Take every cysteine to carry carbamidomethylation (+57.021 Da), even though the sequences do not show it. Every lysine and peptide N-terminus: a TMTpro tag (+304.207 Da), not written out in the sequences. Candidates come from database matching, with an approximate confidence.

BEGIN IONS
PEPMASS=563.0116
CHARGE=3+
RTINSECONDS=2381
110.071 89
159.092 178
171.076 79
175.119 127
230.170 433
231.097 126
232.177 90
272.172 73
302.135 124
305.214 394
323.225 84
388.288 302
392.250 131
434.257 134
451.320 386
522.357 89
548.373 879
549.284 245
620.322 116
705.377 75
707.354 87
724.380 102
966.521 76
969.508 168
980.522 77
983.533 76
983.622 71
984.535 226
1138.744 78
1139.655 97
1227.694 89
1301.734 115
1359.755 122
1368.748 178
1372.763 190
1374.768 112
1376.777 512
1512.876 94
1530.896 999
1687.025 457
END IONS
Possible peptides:
1. EDASKPK - 99%
Modifications: only the fixed ones
Formula: C56[13C]21H130N12[15N]6O22
Theoretical neutral mass: 1686.0134 Da
Backbone bonds with an ion: 6 of 6
Source protein: Replication factor C subunit 1 (Rfc1, P35601)
Residues: 50-56
Measured neutral mass: 1686.013 Da
Stretches of unproven order: none
Annotated peaks: 451.320 y1, 548.373 y2, 1138.744 y5, 434.257 b1, 549.284 b2, 620.322 b3, 707.354 b4, 1139.655 b5, 1687.025 precursor, 305.214 tag ion

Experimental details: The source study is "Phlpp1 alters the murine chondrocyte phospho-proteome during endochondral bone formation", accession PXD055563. The material is from Mus musculus. Conditions of this sample: material: chondrocytes; extract: total protein (unenriched); fraction: 04. The sample was digested using trypsin. Measurements were performed with Orbitrap Fusion Lumos as the instrument.